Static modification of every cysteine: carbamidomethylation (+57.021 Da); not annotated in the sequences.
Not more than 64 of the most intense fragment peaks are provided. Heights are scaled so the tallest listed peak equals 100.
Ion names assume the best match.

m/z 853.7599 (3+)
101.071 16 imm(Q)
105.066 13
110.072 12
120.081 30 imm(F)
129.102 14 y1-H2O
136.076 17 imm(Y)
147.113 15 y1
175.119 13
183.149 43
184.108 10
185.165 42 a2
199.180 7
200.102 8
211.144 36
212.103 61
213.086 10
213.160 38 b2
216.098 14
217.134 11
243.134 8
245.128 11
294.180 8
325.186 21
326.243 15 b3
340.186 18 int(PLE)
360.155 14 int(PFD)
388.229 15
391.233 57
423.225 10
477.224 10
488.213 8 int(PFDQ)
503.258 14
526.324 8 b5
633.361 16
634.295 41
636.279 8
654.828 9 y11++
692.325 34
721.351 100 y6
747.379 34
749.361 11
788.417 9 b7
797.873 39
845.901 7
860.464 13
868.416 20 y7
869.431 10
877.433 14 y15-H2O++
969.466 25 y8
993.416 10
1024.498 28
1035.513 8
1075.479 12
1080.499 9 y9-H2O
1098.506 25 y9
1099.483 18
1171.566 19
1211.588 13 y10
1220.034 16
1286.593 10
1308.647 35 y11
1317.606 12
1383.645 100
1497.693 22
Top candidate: VILAEFDYTAQPLETFPFDQSK
Match confidence: 0.99
Could also be: nothing close
Modifications: none
Formula: C120H175N25O37
Error: -0.1 ppm
Backbone bonds with an ion: 11 of 21
Protein match: Sulfide:quinone oxidoreductase, mitochondrial (Sqor, Q9R112)
Position in protein: 388-409
Precursor neutral mass: 2558.258 Da
Another precursor seems to contribute: IPNPDFFEDLEPFK (2+, m/z 854.42): 211.144 b2, 294.180 y2, 325.186 b3, 391.233 y3, 633.361 y5, 1024.498 y8, 1075.479 b9, 1171.566 y9, 1286.593 y10, 1317.606 b11, 1383.645 y11, 1497.693 y12

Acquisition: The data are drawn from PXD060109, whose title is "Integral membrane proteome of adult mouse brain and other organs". The sample was obtained from Mus musculus. Conditions of this sample: genotype: wild type; material: lung; extract: integral membrane fraction (carbonate-extracted); time: adult. The digestion used trypsin.